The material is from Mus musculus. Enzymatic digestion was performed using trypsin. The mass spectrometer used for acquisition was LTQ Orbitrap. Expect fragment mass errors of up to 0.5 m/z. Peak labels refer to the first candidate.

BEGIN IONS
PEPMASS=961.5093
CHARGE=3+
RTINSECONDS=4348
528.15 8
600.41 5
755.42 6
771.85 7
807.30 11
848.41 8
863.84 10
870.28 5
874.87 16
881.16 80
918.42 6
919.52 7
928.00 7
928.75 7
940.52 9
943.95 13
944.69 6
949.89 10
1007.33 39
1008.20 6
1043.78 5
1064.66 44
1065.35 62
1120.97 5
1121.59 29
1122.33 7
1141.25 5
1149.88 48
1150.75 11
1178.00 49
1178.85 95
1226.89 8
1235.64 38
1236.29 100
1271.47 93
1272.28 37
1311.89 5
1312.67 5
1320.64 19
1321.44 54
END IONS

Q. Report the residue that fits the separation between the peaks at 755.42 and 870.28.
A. Observed difference: 114.86. Matching residue: aspartate (D). Residue mass: 115.03.

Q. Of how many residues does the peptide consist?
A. A total of 29 residues.

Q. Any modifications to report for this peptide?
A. Yes, it is modified: a heavy SILAC label on K29.

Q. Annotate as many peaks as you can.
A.
mz,ion
1043.78,y10+
600.41,y12++ +GV
807.30,y16++
863.84,y17++ +L
928.00,y18++ +E
1007.33,y20++ +SA
1064.66,y21++ +D
1121.59,y22++ +L
1149.88,y23++ +G
1178.00,y24++ +G
1235.64,y25++ +D
1271.47,y26++ +A
1320.64,y27++ +V
881.16,y27+++
528.15,b5+
755.42,b8+ +GGL
870.28,b9+ +D
1226.89,y25-H2O++
1311.89,y27-H2O++
874.87,y27-H2O+++

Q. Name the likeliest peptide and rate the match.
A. LEVADGGLDSAELATQLGVEHQAVVGAVK[Label:13C(6)]
Match confidence: 99%

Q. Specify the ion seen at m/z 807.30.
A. The peak at m/z 807.30 belongs to y16++, i.e. the last 16 residues (ATQLGVEHQAVVGAVK), charge 2+.